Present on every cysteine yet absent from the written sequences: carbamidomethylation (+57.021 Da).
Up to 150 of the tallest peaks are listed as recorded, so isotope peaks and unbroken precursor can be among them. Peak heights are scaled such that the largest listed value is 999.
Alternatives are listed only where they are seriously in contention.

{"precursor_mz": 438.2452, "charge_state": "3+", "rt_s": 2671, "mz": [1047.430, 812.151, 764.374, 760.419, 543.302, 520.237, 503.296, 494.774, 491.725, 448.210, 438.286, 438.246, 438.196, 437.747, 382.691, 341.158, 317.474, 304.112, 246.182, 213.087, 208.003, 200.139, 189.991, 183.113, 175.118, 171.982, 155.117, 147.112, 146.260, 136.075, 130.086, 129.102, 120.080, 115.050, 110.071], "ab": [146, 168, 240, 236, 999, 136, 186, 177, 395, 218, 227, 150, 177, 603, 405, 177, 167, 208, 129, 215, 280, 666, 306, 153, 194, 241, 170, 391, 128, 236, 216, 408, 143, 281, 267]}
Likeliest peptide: NIPDIEKAKER (confidence 0.99)
Explained intensity: 28%
Bonds covered: 5 of 10
Measured neutral mass: 1311.714 Da
Annotated peaks: y1 = 175.12 | y4 = 503.30 | y6 = 760.42 | y8(2+) = 494.77 | y9(2+) = 543.30 | a2 = 200.14 | precursor(3+) = 438.25

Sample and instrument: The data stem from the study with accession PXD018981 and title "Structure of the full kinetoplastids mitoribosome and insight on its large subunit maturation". Species in the dataset: Leishmania tarentolae and Trypanosoma cruzi cruzi. Proteins were proteolysed with trypsin. The instrument used was Q Exactive.